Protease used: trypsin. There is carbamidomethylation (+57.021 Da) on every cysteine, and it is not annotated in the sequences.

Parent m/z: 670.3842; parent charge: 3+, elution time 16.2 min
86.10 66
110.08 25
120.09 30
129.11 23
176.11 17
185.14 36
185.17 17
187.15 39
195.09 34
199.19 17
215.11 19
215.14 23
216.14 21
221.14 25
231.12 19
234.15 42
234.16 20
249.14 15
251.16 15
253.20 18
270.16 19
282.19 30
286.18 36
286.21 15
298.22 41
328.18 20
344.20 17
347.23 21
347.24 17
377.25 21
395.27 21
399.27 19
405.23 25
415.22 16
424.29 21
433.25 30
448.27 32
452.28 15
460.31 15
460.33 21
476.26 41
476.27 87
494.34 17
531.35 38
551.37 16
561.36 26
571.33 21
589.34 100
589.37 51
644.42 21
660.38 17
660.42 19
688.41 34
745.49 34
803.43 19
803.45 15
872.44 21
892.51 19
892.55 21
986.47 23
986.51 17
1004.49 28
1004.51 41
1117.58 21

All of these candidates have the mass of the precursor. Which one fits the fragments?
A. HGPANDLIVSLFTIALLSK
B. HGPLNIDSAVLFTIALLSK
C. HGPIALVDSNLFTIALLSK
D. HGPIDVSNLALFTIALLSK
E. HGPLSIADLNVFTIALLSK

HGPIALVDSNLFTIALLSK (C). Count the b and y ions that match: 10 for A, 11 for B, 15 for C, 11 for D and 10 for E.

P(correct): 99%
Peak labels: b2 195.09, y2-H2O 216.14, y2 234.15, b6-H2O++ 286.18, internal LVD 328.18, y3 347.23, internal PIAL 395.27, b4 405.23, internal LVDS 415.22, a5 448.27, y4 460.31, b5 476.26, y5 531.35, b6-H2O 571.33, b6 589.34, y6 644.42, a7 660.42, b7 688.41, y7 745.49, b8 803.43, b9-H2O 872.44, y8 892.55, b10-H2O 986.51, b10 1004.51, b11 1117.58